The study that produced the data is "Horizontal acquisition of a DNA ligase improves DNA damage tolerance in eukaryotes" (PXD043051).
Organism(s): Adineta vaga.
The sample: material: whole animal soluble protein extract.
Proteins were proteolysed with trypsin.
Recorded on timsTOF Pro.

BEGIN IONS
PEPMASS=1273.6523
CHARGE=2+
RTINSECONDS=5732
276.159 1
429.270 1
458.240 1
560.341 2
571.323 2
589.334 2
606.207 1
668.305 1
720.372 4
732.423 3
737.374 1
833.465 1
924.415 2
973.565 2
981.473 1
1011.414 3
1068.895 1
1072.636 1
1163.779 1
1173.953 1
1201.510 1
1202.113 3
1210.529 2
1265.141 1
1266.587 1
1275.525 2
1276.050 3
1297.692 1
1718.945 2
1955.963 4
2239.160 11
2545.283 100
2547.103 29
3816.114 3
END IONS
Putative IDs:
1. SGYPSGFDLSQAYTVIQSSIQLGK (prob. 90%)
Modifications: none | Intensity explained: 12%
Assigned peaks:
732.423 y7
924.415 b9
973.565 y9
1072.636 y10
1210.529 b12
1718.945 y16-NH3
2239.160 y21